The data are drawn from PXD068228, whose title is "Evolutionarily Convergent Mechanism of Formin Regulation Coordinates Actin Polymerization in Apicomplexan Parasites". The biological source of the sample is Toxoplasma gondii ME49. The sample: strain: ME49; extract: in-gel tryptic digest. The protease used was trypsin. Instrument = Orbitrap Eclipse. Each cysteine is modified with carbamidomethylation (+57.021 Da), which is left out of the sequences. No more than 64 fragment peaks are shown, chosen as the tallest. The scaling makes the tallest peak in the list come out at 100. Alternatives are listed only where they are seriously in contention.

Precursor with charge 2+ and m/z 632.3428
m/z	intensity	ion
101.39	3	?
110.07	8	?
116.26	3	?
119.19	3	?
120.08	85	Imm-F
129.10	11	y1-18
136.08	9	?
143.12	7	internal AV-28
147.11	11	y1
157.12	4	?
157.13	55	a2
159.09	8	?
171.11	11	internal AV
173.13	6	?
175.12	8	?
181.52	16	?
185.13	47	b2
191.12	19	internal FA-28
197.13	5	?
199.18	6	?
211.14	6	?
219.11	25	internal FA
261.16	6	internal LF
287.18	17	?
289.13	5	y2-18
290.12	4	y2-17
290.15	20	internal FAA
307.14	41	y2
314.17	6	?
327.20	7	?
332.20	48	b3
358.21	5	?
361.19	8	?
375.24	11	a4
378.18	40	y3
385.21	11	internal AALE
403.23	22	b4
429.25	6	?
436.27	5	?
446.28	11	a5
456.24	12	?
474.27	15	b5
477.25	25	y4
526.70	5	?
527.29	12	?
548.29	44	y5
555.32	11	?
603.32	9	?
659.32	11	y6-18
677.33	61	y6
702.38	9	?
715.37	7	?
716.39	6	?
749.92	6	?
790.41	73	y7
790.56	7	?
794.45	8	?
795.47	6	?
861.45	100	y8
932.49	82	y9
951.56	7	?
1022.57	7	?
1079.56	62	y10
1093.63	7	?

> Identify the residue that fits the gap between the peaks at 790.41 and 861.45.
The spacing comes out at 71.04. That corresponds to alanine (A), residue mass 71.04.

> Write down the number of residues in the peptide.
It contains 12 residues.

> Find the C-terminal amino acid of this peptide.
K (lysine).

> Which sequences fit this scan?
#1 ALFAALEAVACK (very high, 99%)

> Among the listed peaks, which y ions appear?
y1, y2, y3, y4, y5, y6, y7, y8, y9 and y10.

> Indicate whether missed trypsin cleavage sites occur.
Zero.

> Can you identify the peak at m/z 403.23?
m/z 403.23 is labelled b4, which refers to the first 4 residues (ALFA), charge 1+.